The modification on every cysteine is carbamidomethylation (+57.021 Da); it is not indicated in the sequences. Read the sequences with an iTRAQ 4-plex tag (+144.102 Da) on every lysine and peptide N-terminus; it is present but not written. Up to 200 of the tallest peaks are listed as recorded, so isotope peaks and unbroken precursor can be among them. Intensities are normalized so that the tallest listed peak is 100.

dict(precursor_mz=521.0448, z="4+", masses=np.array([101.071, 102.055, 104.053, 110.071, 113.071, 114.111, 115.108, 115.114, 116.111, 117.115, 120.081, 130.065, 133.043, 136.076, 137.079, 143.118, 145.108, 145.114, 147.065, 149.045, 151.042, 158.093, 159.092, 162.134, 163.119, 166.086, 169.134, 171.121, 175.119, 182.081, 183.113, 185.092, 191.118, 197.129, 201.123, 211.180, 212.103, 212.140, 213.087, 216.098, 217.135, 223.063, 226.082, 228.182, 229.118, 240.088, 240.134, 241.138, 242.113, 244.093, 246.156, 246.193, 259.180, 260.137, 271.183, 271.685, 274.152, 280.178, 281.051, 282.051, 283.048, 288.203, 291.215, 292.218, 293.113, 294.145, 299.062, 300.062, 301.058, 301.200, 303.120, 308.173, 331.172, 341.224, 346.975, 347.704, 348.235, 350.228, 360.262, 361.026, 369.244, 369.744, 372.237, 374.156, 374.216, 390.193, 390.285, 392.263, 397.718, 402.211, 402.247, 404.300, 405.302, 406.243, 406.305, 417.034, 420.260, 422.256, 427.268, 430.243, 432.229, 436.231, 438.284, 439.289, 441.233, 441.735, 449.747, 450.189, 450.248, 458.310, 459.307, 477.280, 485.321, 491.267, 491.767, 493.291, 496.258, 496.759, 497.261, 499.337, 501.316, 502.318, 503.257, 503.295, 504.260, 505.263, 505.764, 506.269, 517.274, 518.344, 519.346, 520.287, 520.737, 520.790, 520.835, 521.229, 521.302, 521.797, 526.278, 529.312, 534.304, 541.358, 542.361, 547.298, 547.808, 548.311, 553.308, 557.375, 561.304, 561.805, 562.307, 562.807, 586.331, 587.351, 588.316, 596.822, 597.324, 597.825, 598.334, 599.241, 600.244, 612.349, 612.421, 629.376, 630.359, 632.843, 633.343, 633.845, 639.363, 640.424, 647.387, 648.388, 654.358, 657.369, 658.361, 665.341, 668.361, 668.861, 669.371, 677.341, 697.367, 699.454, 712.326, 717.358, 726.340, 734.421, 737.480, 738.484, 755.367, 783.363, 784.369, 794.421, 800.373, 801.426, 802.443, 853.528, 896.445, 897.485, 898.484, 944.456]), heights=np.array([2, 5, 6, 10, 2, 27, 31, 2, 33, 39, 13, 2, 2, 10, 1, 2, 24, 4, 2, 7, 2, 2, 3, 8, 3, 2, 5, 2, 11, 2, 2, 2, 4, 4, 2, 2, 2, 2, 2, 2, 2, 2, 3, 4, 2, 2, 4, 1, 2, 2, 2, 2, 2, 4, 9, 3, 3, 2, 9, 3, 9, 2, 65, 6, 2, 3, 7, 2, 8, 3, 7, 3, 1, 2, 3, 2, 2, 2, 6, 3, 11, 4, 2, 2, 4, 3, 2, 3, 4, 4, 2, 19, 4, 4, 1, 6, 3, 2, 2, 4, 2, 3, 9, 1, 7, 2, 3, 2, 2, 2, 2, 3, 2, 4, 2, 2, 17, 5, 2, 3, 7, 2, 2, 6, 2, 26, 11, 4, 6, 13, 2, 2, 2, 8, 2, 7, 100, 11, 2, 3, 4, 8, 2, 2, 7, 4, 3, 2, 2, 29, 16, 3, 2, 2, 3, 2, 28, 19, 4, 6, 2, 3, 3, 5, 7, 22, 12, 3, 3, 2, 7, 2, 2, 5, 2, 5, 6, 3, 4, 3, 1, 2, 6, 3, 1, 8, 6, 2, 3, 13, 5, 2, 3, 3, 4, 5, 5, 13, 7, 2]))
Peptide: DAVVQHSQLAAAVENLK
P(correct): 0.99
Chemical formula: C85[13C]6H153N25[15N]2O28
Calculated mass: 2080.1520 Da
Backbone bonds with an ion: 16 of 16
Protein: Exocyst complex component 3 (Exoc3, Q6KAR6)
Protein positions: 111-127
Species: Mus musculus
Measured neutral mass: 2080.150 Da
Labelled peaks:
101.071 imm(Q)
102.055 imm(E)
110.071 imm(H)
114.111 reporter
115.108 reporter
115.114 reporter
116.111 reporter
117.115 reporter
145.108 whole tag
201.123 int VE-CO
216.098 int SQ
226.082 int EN-H2O
229.118 int VE
244.093 int EN
260.137 b1
291.215 y1
292.218 y1 isotope
331.172 b2
397.718 b6^2
402.247 a3
404.300 y2
405.302 y2 isotope
406.305 y2 2nd isotope
430.243 b3
432.229 b7-H2O^2
441.233 b7^2
441.735 b7^2 isotope
496.258 b8-H2O^2
496.759 b8-H2O^2 isotope
497.261 b8-H2O^2 2nd isotope
501.316 y3-NH3
502.318 y3-NH3 isotope
505.263 b8^2
505.764 b8^2 isotope
506.269 b8^2 2nd isotope
518.344 y3
519.346 y3 isotope
529.312 b4
561.805 b9^2
562.307 b9^2 isotope
562.807 b9^2 2nd isotope
588.316 b10-H2O^2
597.324 b10^2
597.825 b10^2 isotope
629.376 y4-H2O
630.359 y4-NH3
632.843 b11^2
633.343 b11^2 isotope
633.845 b11^2 2nd isotope
639.363 b5-H2O
647.387 y4
648.388 y4 isotope
657.369 b5
668.361 b12^2
668.861 b12^2 isotope
794.421 b6

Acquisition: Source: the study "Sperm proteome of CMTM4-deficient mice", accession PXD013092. The sample was taken from Mus musculus. Sample details: material: sperm; itraq mix: Cmtm4 knockout and wild type. Proteolysis: trypsin. Acquisition was done on Q Exactive.